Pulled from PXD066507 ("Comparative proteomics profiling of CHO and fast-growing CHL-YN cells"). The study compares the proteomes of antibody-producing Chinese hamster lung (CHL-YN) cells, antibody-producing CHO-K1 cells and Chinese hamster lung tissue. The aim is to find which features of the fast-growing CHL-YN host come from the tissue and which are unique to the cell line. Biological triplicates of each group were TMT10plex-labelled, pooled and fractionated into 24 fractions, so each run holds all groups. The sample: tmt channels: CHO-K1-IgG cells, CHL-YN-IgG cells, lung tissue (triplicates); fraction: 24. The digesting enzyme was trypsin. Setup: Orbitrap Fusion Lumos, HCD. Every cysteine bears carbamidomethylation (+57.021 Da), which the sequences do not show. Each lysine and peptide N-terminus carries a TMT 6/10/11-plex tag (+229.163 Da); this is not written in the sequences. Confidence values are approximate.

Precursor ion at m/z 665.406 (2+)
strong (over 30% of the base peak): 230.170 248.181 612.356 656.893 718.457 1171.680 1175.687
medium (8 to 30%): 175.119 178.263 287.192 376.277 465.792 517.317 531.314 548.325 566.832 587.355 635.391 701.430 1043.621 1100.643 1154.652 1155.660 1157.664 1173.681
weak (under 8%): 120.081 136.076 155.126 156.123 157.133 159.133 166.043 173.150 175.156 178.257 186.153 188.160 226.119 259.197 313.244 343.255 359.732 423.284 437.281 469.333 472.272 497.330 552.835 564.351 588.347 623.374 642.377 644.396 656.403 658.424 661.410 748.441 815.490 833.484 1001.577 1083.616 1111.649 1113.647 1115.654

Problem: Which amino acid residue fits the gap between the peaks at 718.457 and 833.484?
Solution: Spacing 115.027 -> aspartate (D), residue mass 115.027.

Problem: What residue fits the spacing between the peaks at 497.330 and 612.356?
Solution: The peaks are 115.026 apart, matching aspartate (D) with residue mass 115.027.

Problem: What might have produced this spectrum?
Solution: GPLDKWR, 0.85; or anything else, 0.15

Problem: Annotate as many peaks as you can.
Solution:
m/z 175.119: y1
m/z 718.457: y3
m/z 833.484: y4
m/z 1043.621: y6
m/z 287.192: b1
m/z 497.330: b3
m/z 612.356: b4
m/z 701.430: y3-NH3
m/z 259.197: a1
m/z 469.333: a3
m/z 656.403: precursor-H2O^2
m/z 656.893: precursor-NH3^2
m/z 230.170: intact tag

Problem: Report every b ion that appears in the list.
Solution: b1, b3 and b4.

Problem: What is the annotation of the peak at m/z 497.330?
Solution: The annotation at m/z 497.330 is b3, which stands for the first 3 residues (GPL), charge 1+.